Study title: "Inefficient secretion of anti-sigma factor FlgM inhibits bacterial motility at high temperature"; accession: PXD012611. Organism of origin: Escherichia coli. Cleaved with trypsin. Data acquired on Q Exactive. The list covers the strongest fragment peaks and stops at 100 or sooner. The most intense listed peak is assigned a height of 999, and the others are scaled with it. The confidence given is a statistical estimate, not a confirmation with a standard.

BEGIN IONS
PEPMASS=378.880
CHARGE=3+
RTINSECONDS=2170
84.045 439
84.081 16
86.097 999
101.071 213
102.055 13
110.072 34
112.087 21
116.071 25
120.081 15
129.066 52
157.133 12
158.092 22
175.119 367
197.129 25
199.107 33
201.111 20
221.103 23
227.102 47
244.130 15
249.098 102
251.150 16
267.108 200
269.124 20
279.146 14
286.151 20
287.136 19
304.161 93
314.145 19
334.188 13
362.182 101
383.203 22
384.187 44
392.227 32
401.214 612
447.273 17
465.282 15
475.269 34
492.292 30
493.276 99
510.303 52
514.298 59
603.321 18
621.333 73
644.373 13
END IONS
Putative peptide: EHLLQLPER
Assignment confidence: 0.99
Molecular formula: C50H83N15O15; Monoisotopic mass: 1133.6193 Da; Explained intensity: 91%; Bond coverage: 6 of 8; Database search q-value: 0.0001; Source protein: Selenocysteine-specific elongation factor (selB, P14081); Neutral mass: 1133.618 Da; Residues whose order the peaks leave open: E1-H2
Matched peaks:
m/z 84.045: imm. E-H2O
m/z 86.097: imm. L/I
m/z 101.071: imm. Q
m/z 102.055: a(1)
m/z 110.072: imm. H
m/z 112.087: imm. R-NH3
m/z 158.092: y(1)-NH3
m/z 175.119: y(1)
m/z 199.107: int. PE-CO
m/z 201.111: y(3)²⁺
m/z 227.102: int. PE
m/z 249.098: b(2)-H2O
m/z 251.150: int. HL
m/z 267.108: b(2)
m/z 286.151: y(2)-H2O
m/z 287.136: y(2)-NH3
m/z 304.161: y(2)
m/z 362.182: b(3)-H2O
m/z 383.203: y(3)-H2O
m/z 384.187: y(3)-NH3
m/z 401.214: y(3)
m/z 465.282: a(4)
m/z 475.269: b(4)-H2O
m/z 492.292: int. HLLQ
m/z 493.276: b(4)
m/z 514.298: y(4)
m/z 603.321: b(5)-H2O
m/z 621.333: b(5)